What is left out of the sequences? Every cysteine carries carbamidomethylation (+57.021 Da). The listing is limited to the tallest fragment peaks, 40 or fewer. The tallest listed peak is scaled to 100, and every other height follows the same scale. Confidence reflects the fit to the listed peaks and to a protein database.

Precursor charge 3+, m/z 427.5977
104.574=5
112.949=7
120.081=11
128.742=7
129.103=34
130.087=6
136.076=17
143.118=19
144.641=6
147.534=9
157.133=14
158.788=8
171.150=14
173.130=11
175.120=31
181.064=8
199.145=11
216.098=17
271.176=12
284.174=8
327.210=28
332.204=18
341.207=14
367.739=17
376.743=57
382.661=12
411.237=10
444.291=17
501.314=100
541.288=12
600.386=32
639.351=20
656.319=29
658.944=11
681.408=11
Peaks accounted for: a2 143.118; y1 175.120; y2-NH3 271.176; b3 327.210; b6-H2O++ 332.204; b6++ 341.207; y4 444.291; y5 501.314; y6 600.386; b6 681.408
Best match: GLRKPEVGGVIR (confidence 90%)
Modifications: none
Precursor mass error: -0.9 ppm
Cleavages seen: 5 of 11
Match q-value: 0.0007
From protein: Large ribosomal subunit protein uL11m (MRPL11, Q9Y3B7)
Residues: 10-21
Taxon: Homo sapiens
Observed mass: 1279.771 Da

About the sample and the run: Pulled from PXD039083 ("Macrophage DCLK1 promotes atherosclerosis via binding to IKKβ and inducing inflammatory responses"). Taxonomy: Homo sapiens. Experimental condition: strain: HEK293T; material: cell lysate immunoprecipitate; genotype: Flag-DCLK1 overexpression; extract: co-immunoprecipitation. Peptides were generated by digestion with trypsin. Acquisition details: instrument Q Exactive Plus, fragmentation HCD.